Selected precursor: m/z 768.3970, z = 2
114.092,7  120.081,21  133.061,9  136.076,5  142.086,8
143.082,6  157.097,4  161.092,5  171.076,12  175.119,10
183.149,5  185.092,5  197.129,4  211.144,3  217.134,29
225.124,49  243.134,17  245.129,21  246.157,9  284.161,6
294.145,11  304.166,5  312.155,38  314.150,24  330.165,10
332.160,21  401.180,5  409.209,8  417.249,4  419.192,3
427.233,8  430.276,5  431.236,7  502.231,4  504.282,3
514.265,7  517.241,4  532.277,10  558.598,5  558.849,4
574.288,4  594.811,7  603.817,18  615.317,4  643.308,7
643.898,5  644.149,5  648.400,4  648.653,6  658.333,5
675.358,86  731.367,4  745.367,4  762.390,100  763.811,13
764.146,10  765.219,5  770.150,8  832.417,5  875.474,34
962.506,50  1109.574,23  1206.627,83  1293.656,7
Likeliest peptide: [+42.0106]-VTSPFSLSPFGQAR
Est. probability: 99%
Mods: acetylation on the N-terminus; Chemical formula: C70H106N18O21; Matched intensity: 79%; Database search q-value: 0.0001
Peak assignments:
m/z 114.09: a1
m/z 120.08: immonium F
m/z 142.09: b1
m/z 157.10: internal SP-CO
m/z 175.12: y1
m/z 185.09: internal SP
m/z 217.13: internal PF-CO
m/z 225.12: b2-H2O
m/z 243.13: b2
m/z 245.13: internal PF
m/z 246.16: y2
m/z 312.16: b3-H2O
m/z 314.15: internal SPF-H2O
m/z 330.17: b3
m/z 332.16: internal SPF
m/z 409.21: b4-H2O
m/z 419.19: internal SPFS
m/z 431.24: y4
m/z 532.28: internal PFSLS
m/z 574.29: b5
m/z 594.81: y11-H2O²⁺
m/z 603.82: y11²⁺
m/z 643.31: b6-H2O
m/z 658.33: y6-NH3
m/z 675.36: y6
m/z 745.37: y7-NH3
m/z 762.39: y7
m/z 875.47: y8
m/z 962.51: y9
m/z 1109.57: y10
m/z 1206.63: y11
m/z 1293.66: y12

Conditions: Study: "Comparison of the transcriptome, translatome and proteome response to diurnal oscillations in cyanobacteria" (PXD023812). This one is from Synechocystis sp. PCC 6803 substr. GT-I. Protein digestion was performed with trypsin. Instrument and fragmentation method: Q Exactive HF, HCD.